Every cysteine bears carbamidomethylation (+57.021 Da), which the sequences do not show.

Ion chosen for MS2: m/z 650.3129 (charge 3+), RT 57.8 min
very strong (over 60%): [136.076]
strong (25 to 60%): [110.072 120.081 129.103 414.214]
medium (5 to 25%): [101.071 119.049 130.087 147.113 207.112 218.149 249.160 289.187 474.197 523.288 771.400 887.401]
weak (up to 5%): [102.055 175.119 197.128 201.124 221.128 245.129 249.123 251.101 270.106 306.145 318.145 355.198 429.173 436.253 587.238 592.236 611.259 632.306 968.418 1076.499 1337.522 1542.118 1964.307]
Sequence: YIHPFNDYQTFSFAAK, 0.99
Intensity explained: 84% | Bonds covered: 8 of 15 | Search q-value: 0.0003 | Source protein: Nicotinate phosphoribosyltransferase (pncB, A0A0B7H075) | Stretches of unproven order: Y1-H3, P4-D7, Y8-Q9, T10-F11
Peak assignments: 101.071 -> imm Q, 110.072 -> imm H, 120.081 -> imm F, 129.103 -> y1-H2O, 130.087 -> y1-NH3, 136.076 -> imm Y, 147.113 -> y1, 201.124 -> y2-NH3, 218.149 -> y2, 221.128 -> int. TF-CO, 245.129 -> int. PF, 249.123 -> int. TF, 249.160 -> a2, 289.187 -> y3, 306.145 -> int. SFA, 414.214 -> b3, 436.253 -> y4, 474.197 -> int. PFND, 523.288 -> y5, 771.400 -> y7, 887.401 -> b7

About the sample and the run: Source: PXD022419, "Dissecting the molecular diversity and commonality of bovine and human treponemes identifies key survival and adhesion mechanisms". Conditions of this sample: material: cell pellet. Protease: trypsin. MS used: Q Exactive.